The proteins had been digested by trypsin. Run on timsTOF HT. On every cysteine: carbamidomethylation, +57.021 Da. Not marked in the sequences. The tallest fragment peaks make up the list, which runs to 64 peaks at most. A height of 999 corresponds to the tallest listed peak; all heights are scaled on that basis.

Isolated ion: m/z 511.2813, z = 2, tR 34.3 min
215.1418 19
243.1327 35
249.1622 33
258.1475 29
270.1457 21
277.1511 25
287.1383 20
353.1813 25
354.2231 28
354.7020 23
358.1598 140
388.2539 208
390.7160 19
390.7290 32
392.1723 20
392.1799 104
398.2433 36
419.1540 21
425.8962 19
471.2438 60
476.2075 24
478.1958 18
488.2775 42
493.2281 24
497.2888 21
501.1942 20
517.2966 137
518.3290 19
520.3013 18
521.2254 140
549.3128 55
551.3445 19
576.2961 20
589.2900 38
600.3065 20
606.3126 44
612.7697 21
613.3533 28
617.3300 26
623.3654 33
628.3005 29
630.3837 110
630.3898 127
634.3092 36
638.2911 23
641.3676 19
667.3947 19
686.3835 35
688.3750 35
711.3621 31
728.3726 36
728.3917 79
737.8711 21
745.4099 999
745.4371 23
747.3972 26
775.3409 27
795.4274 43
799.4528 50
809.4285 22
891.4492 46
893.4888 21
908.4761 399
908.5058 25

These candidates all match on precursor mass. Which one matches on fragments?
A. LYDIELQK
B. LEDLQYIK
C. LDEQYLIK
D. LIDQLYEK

Answer A: LYDIELQK.

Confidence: high
Peak assignments: 243.13 (internal-IE); 249.16 (a2); 258.15 (y2-17); 277.15 (b2); 358.16 (internal-DIE); 388.25 (y3); 392.18 (b3); 471.24 (internal-DIEL); 517.30 (y4); 521.23 (internal-YDIE); 606.31 (a5); 613.35 (y5-17); 630.38 (y5); 634.31 (b5); 728.39 (y6-17); 745.41 (y6); 747.40 (b6); 891.45 (y7-17); 908.48 (y7)